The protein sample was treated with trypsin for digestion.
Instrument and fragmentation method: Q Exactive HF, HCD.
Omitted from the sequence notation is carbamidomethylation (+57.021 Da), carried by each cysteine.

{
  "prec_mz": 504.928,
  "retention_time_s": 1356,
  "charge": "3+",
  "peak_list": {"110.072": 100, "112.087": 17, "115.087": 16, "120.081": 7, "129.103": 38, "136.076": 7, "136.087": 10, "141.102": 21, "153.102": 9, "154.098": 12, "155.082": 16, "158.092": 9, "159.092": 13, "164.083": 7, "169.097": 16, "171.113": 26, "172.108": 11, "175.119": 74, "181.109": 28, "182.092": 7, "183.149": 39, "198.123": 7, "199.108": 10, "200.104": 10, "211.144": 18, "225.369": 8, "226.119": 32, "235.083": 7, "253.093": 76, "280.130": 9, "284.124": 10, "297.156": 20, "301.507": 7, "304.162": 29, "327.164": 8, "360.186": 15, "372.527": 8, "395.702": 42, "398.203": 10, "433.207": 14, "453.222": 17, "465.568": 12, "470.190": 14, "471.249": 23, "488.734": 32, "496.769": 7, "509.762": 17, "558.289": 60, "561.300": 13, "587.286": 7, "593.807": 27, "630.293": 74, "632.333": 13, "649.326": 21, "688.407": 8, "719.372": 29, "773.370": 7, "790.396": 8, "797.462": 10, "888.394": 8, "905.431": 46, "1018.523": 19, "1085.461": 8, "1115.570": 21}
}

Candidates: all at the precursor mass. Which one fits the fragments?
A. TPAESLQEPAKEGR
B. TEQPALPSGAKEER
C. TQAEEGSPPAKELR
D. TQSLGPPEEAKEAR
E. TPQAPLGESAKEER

Chosen: E (TPQAPLGESAKEER). Matched b and y ions: 2 for A, 5 for B, 1 for C, 1 for D and 17 for E.

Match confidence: high
Assignments: {"112.087": "imm. R-NH3", "158.092": "y1-NH3+", "171.113": "a2+", "175.119": "y1+", "199.108": "b2+", "297.156": "PQA internal", "304.162": "y2+", "327.164": "b3+", "360.186": "y6++", "398.203": "b4+", "433.207": "y3+", "453.222": "y8++", "509.762": "y9++", "558.289": "y10++", "561.300": "y4+", "593.807": "y11++", "632.333": "y5+", "649.326": "y12-NH3++", "719.372": "y6+", "905.431": "y8+", "1018.523": "y9+", "1115.570": "y10+"}